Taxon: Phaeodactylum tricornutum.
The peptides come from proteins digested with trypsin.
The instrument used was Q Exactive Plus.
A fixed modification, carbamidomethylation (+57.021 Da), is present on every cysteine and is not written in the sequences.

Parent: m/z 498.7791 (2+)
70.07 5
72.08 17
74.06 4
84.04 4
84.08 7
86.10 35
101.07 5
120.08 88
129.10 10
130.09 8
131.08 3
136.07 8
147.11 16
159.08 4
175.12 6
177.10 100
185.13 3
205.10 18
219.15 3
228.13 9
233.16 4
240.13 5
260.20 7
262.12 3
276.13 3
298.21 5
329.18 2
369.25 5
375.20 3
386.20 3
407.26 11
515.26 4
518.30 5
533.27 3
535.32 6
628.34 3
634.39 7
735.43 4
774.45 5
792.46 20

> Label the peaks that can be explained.
72.08 is imm. V, 74.06 is imm. T, 84.04 is imm. Q-NH3, 84.08 is imm. K-NH3, 86.10 is imm. L/I, 101.07 is imm. Q, 120.08 is imm. F, 129.10 is y1-H2O, 130.09 is y1-NH3, 131.08 is internal-GT-CO, 147.11 is y1, 159.08 is internal-GT, 177.10 is a2, 205.10 is b2, 228.13 is internal-VQ, 260.20 is y2, 262.12 is b3, 276.13 is internal-QF, 329.18 is internal-TVQ, 375.20 is internal-VQF, 386.20 is internal-GTVQ, 407.26 is y3, 518.30 is y4-NH3, 535.32 is y4, 634.39 is y5, 735.43 is y6, 774.45 is y7-H2O, 792.46 is y7

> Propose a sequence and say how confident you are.
GFGTVQFLK (secure, 99%)

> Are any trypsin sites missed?
Missed sites: 0.

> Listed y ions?
y1, y2, y3, y4, y5, y6 and y7.